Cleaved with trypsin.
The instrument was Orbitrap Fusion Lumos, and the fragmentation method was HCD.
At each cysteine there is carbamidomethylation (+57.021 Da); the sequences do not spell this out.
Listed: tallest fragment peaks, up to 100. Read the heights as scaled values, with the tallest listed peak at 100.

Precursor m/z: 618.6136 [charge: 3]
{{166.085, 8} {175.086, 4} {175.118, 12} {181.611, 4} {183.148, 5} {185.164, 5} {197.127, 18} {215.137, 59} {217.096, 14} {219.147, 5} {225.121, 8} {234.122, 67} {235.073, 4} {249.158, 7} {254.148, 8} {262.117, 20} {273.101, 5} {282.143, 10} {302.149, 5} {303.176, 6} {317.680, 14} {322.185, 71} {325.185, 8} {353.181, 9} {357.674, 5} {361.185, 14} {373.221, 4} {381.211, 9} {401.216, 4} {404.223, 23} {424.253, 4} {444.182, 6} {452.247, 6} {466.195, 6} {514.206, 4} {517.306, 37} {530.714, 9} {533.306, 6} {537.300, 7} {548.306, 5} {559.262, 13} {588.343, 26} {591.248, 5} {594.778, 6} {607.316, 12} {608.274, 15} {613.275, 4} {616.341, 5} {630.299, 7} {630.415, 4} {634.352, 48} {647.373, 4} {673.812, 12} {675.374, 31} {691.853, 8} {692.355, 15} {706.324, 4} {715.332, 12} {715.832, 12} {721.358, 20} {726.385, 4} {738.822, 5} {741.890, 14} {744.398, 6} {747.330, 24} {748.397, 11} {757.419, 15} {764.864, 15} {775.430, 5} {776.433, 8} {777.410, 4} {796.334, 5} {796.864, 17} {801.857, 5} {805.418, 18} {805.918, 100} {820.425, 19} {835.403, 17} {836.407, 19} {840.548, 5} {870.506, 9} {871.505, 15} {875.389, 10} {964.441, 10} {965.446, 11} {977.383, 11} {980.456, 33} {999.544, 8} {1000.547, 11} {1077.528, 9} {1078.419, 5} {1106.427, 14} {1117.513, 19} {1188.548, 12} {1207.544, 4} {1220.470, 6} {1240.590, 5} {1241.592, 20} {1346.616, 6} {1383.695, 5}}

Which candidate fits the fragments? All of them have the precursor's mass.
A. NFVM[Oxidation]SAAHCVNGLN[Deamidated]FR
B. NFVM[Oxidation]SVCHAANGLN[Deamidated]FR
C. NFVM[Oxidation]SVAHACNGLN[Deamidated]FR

Final answer: A, NFVM[Oxidation]SAAHCVNGLN[Deamidated]FR.

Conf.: secure, 98%
Fragment annotation: 175.118 (y1); 322.185 (y2); 607.316 (y5); 721.358 (y6); 820.425 (y7); 980.456 (y8); 1117.513 (y9); 559.262 (y9^2); 1188.548 (y10); 594.778 (y10^2); 630.299 (y11^2); 1346.616 (y12); 673.812 (y12^2); 747.330 (y13^2); 796.864 (y14^2); 262.117 (b2); 361.185 (b3); 715.332 (y13-CH4SO^2); 738.822 (y13-NH3^2); 764.864 (y14-CH4SO^2); 234.122 (a2); 715.832 (y13-CH4SO^2 M+1)